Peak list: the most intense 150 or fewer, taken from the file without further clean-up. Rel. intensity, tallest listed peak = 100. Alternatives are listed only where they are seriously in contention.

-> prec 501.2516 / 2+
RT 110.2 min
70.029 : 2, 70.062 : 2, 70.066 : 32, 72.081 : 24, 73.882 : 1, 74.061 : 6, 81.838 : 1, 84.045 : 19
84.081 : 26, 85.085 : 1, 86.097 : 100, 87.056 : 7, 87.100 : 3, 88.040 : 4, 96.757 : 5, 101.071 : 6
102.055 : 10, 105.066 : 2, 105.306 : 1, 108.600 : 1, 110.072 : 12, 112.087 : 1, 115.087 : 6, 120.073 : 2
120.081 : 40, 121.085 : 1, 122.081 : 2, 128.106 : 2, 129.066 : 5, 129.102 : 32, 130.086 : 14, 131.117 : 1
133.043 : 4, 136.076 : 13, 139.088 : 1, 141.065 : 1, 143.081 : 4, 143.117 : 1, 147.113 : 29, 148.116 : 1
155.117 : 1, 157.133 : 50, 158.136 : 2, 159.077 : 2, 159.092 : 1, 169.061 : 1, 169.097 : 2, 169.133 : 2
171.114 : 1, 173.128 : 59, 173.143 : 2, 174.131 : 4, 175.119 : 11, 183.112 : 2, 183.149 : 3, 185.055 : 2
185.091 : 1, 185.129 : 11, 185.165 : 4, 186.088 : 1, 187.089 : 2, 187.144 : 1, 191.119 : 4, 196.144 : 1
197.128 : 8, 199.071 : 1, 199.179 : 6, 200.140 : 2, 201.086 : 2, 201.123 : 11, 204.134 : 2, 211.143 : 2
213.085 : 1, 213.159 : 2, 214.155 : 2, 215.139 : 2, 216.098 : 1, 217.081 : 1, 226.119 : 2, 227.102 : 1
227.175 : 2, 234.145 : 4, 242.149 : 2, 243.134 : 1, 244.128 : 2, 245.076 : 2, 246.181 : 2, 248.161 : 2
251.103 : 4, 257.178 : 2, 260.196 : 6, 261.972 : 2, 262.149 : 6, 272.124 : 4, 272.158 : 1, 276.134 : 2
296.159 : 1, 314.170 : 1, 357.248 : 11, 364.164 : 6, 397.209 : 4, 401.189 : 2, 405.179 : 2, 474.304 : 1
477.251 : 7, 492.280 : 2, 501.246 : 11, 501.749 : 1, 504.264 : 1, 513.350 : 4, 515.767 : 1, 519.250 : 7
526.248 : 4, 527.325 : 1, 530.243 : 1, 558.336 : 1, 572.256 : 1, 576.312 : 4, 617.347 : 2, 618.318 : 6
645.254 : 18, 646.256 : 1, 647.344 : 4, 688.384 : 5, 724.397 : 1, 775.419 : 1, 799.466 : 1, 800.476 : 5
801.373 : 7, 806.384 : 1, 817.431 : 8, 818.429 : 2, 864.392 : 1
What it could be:
  SIFQEYSK | 95%
Mods: none
Molecular formula: C46H68N10O15
Precursor error: +2.1 ppm
Explained intensity: 49%
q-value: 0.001
Fragment assignments: y1+ +K (147.113); y2+ +S (234.145); y3+ +Y (397.209); y4+ +E (526.248); y6+ +FQ (801.373); y6++ (401.189); b2+ +SI (201.123); y1-H2O+ (129.102); y1-NH3+ (130.086); b2-H2O+ (183.112); a2+ (173.128); parent++ (501.246); imm. E-H2O (84.045); imm. K-NH3 (84.081); imm. L/I (86.097); imm. Q (101.071); imm. E (102.055); imm. F (120.081); imm. Y (136.076); imm. K-NH3 13C (85.085); imm. L/I 13C (87.100); imm. F 13C (121.085); y1+ 13C (148.116); a2+ 13C (174.131); parent++ 13C (501.749)

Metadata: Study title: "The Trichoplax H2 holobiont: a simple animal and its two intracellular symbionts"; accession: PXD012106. Species: Trichoplax sp. H2. Recorded for this sample: material: whole animals. The peptides come from proteins digested with trypsin. Spectra were recorded on Q Exactive using HCD fragmentation.